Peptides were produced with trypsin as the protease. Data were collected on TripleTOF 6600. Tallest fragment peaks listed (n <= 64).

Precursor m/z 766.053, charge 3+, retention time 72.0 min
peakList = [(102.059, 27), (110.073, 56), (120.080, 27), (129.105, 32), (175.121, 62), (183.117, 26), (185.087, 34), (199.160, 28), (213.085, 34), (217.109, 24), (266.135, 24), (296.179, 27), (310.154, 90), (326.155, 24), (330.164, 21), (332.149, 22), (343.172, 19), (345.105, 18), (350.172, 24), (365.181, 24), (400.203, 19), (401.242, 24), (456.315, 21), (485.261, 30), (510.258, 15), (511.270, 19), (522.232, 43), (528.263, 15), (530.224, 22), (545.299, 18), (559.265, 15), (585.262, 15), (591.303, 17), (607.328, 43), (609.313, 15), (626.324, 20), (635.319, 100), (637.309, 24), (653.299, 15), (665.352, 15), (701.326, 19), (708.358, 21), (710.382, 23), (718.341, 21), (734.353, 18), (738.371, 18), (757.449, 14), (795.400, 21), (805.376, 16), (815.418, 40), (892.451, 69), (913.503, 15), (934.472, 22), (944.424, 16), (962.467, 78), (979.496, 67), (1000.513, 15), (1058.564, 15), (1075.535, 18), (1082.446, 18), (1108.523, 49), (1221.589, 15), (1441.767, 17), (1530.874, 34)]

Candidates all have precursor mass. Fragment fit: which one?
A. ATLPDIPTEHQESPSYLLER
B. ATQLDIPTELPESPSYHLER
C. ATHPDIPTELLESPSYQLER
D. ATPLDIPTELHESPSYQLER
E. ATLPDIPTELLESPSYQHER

C
Matches (b and y ions) = 3 for A, 2 for B, 13 for C, 7 for D and 1 for E.

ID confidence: high, 99%
Interpreted peaks:
110.073 immonium H
175.121 y(1)
213.085 internal PD
310.154 b(3)
330.164 internal LES
485.261 internal ELLE
522.232 b(5)
545.299 y(4)
635.319 b(6)
708.358 y(5)
718.341 internal PSYQLE
795.400 y(6)
815.418 b(8)-H2O
892.451 y(7)
962.467 b(9)
979.496 y(8)
1075.535 b(10)
1108.523 y(9)
1221.589 y(10)